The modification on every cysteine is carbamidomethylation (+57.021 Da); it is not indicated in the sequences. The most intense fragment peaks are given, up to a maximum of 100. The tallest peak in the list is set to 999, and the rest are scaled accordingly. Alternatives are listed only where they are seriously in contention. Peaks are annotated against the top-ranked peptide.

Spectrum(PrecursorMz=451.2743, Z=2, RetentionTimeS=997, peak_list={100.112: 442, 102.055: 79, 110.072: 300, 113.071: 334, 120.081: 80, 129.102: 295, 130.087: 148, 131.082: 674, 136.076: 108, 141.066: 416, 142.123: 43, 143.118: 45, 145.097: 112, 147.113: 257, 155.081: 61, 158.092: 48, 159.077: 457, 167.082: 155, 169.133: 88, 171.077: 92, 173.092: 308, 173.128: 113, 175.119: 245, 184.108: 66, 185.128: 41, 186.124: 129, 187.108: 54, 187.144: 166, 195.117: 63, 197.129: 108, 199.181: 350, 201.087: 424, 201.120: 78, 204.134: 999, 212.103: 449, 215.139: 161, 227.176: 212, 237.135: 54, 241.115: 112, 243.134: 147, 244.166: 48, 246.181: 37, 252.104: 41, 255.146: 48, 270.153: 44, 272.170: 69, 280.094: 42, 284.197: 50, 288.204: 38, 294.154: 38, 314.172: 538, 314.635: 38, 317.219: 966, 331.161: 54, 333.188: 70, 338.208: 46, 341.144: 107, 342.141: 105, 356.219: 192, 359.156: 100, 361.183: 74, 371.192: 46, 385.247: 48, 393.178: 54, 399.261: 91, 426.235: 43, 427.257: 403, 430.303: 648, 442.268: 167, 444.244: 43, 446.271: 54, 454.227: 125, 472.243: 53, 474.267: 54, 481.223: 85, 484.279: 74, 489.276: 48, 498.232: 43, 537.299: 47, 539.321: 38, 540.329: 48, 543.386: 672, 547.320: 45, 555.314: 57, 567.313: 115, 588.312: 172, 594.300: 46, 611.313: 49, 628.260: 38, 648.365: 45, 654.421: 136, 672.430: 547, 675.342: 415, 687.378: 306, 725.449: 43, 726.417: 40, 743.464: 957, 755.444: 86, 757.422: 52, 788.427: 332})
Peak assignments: immonium E at 102.055, y1-18 at 129.102, y1-17 at 130.087, a2 at 131.082, b2-18 at 141.066, y1 at 147.113, b2 at 159.077, y2-18 at 186.124, y2-17 at 187.108, II-28 internal at 199.181, AE internal at 201.087, y2 at 204.134, b3-18 at 212.103, EI-28 internal at 215.139, II internal at 227.176, EI internal at 243.134, IIG internal at 284.197, AEI internal at 314.172, y3 at 317.219, a4 at 331.161, EII-18 internal at 338.208, b4-18 at 341.144, EII internal at 356.219, b4 at 359.156, AEII internal at 427.257, y4 at 430.303, precursor-18^2 at 442.268, a5 at 444.244, b5-18 at 454.227, b5 at 472.243, y5 at 543.386, b6-18 at 567.313, y6-18 at 654.421, y6 at 672.430, y7 at 743.464
Sequences that fit:
#1 GTAEIIIGK (confidence 90%)
Elemental formula: C40H72N10O13
Calculated mass: 900.5280 Da
Share of listed intensity explained: 63%
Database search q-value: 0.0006
Source protein: Replicative DNA helicase (VC_0371, Q9KUY7)
Stretches of unproven order: G1-T2
Likely interfering peptide: TAHNLGITTIASR (3+, m/z 452.25): b2 at 173.092, y1 at 175.119, y3 at 333.188, y4 at 446.271, y5 at 547.320, b6 at 594.300, y6 at 648.365

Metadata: The biological material was derived from Vibrio cholerae O1 biovar El Tor str. N16961. Conditions of this sample: strain: N16961; material: membrane fraction; fraction: gel band 10. Peptides were produced with trypsin as the protease. Spectra from Orbitrap Fusion Lumos.